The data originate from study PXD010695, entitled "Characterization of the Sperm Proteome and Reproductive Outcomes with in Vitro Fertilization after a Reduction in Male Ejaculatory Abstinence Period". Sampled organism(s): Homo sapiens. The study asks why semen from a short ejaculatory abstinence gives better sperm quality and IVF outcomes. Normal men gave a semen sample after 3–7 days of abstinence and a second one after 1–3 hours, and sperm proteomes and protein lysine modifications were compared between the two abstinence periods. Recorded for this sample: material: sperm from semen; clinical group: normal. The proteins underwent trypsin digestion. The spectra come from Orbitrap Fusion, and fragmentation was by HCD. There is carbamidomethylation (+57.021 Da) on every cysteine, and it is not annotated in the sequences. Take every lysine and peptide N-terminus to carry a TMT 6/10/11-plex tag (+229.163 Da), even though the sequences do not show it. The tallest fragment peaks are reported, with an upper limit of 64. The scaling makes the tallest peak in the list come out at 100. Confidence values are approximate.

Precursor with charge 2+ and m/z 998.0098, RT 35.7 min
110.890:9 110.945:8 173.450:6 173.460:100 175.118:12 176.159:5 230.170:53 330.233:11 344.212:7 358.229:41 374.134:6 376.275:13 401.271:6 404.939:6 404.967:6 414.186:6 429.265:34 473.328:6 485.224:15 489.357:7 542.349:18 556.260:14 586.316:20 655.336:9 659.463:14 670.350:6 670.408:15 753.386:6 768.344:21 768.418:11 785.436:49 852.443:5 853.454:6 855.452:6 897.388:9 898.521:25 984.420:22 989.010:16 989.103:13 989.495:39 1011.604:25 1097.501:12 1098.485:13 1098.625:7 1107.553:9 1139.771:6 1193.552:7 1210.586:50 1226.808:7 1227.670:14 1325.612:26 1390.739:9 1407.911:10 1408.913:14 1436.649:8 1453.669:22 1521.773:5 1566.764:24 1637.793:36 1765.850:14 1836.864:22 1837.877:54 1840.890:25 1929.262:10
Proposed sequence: QALQDLLSEYMGNAGR, confident
Chemical formula: C82[13C]4H140N23[15N]O28S
Theoretical neutral mass: 1994.0094 Da
Precursor error: -2.2 ppm
Cleavages seen: 12 of 15
Source protein: Catenin alpha-1 (CTNNA1, P35221)
Species: Homo sapiens
Residues whose order the peaks leave open: G12-G15
Labelled peaks:
mz,ion
175.118,y1
230.170,cleaved tag
330.233,a1
358.229,b1
401.271,a2
429.265,b2
542.349,b3
670.408,b4
768.344,y7
785.436,b5
897.388,y8
898.521,b6
984.420,y9
989.010,precursor-H2O++
989.495,precursor-NH3++
1011.604,b7
1097.501,y10
1098.625,b8
1193.552,y11-NH3
1210.586,y11
1227.670,b9
1325.612,y12
1390.739,b10
1436.649,y13-NH3
1453.669,y13
1521.773,b11
1566.764,y14
1637.793,y15